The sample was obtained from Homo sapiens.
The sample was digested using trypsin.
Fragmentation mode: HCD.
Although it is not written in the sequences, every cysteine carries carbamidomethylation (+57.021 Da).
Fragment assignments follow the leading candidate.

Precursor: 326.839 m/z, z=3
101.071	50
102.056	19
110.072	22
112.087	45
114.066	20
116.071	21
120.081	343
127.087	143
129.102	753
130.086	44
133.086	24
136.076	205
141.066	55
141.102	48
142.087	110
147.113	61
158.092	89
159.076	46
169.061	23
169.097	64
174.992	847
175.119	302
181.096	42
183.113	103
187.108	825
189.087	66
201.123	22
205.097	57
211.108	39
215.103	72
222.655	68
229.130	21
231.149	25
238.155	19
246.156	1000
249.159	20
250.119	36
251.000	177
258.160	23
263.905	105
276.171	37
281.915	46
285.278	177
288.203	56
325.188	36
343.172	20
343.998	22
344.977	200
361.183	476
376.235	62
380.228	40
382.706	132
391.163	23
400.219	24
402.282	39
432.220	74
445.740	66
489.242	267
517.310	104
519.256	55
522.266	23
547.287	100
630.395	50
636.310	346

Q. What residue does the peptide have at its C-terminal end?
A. R, that is, arginine.

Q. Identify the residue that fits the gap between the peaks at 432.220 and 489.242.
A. Taking the difference yields 57.022, in agreement with glycine (G), residue mass 57.021.

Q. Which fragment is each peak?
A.
175.119,y(1) +R
246.156,y(2) +A
361.183,y(3) +D
181.096,y(3)(2+)
432.220,y(4) +A
489.242,y(5) +G
636.310,y(6) +F
382.706,y(7)(2+) +K
215.103,b(2) +DV
547.287,b(5) +KFG
158.092,y(1)-NH3
229.130,y(2)-NH3
343.172,y(3)-H2O
325.188,b(3)-H2O
187.108,a(2)
205.097,int. FG
276.171,int. KF
391.163,int. FGAD
112.087,R-NH3 immonium
120.081,F immonium

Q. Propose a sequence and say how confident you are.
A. DVKFGADAR, confident

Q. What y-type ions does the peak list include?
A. y1, y2, y3, y4, y5, y6 and y7.

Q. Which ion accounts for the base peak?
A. That's y(2) at m/z 246.156, in other words the last 2 residues (AR), charge 1+.

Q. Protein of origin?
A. 60 kDa heat shock protein, mitochondrial (HSPD1, P10809), residues 29 to 37.

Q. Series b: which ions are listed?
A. b2 and b5.